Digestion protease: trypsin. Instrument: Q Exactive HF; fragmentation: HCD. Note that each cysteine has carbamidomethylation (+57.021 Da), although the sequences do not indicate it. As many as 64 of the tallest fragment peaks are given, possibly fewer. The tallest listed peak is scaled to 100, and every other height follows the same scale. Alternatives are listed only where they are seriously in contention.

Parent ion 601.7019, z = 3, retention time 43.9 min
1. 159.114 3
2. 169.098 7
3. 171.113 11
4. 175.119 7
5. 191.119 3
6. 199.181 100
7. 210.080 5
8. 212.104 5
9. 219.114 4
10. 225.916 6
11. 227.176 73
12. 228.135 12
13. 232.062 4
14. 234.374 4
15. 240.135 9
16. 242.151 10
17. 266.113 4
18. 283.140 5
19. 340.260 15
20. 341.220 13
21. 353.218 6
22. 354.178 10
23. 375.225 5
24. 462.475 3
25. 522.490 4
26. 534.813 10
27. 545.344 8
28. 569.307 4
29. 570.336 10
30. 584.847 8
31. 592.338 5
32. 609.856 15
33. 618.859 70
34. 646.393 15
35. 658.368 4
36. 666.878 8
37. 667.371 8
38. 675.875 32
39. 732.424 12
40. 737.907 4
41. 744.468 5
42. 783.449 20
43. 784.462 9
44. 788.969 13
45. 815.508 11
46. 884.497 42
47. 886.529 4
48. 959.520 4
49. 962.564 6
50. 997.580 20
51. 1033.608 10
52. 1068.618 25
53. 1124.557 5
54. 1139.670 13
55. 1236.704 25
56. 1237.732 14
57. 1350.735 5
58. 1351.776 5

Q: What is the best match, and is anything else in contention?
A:
- LIIINPAALTHTSVALR	confident, 99%

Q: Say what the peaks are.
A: {"a2": 199.181, "b2": 227.176, "y12 2+": 618.859, "y8": 884.497, "y13 2+": 675.875, "y10": 1068.618, "y12": 1236.704, "y7": 783.449, "y9": 997.580, "b3": 340.260, "y6": 646.393, "y12-H2O 2+": 609.856, "int. IIN": 341.220, "y15 2+": 788.969, "y11": 1139.670, "int. IN": 228.135, "y14 2+": 732.424, "y11 2+": 570.336, "y10 2+": 534.813, "int. NPAA": 354.178, "int. PAA": 240.135, "y5": 545.344, "y13-NH3 2+": 667.371, "y13-H2O 2+": 666.878, "int. PA": 169.098, "y1": 175.119, "int. PAAL": 353.218, "int. NPA": 283.140, "int. NP": 212.104, "y13": 1350.735}
Likely co-fragmented peptide: GIAFATVINGLK (2+, m/z 602.36): b2 171.113, b3 242.151, y7 744.468, y9 962.564, y10 1033.608